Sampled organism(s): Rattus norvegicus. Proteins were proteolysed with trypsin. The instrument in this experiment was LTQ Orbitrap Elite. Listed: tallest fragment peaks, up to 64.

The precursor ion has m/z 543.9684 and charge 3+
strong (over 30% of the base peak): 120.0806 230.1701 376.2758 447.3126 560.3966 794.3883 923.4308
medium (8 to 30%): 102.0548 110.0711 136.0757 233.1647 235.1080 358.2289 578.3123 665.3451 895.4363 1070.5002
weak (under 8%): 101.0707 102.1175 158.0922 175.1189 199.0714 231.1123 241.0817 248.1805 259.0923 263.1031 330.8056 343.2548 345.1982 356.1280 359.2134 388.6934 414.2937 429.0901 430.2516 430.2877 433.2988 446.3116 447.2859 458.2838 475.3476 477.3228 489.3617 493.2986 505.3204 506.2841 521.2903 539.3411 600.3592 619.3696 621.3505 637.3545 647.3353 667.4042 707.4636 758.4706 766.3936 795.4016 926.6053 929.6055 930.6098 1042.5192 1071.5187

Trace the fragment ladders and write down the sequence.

The uncharged mass of the precursor at m/z 543.9684 (3+) is 1628.883 Da.

y-ion series, C-terminus onward, starting at 19.018 (water plus a proton):
y1 376.2758: +357.2580 = K(+229.16)
y2 447.3126: +71.0368 = A
y3 560.3966: +113.0840 = L/I
y4 707.4636: +147.0670 = F
How far from the last y ion to MH+? 922.43 = a stretch of undetermined residues

b ladder from the N-terminus, baseline proton = 1.007:
b1 358.2289: +357.2216 = Q with the terminal +229.16
b2 521.2903: +163.0614 = Y
b3 578.3123: +57.0220 = G
b4 665.3451: +87.0328 = S
b5 794.3883: +129.0432 = E
b6 923.4308: +129.0425 = E
b7 1070.5002: +147.0694 = F
From: last b ion; to: whole peptide (MH+ - H2O); difference: 541.38 = a stretch of undetermined residues

The spectrum is assigned to (tmt)-QYGSEEFLAK(tmt), calculated mass 1628.882 Da. Telling L from I takes more than these masses.

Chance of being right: 99%
Peaks accounted for: imm. Q = 101.0707, imm. E = 102.0548, imm. F = 120.0806, imm. Y = 136.0757, whole tag = 230.1701, int EE-H2O = 241.0817, int EE = 259.0923, b1 = 358.2289, y1 = 376.2758, y2-NH3 = 430.2877, y2 = 447.3126, a2 = 493.2986, b2 = 521.2903, y3 = 560.3966, b3 = 578.3123, a4 = 637.3545, b4-H2O = 647.3353, b4 = 665.3451, y4 = 707.4636, a5 = 766.3936, b5 = 794.3883, a6 = 895.4363, b6 = 923.4308, b7 = 1070.5002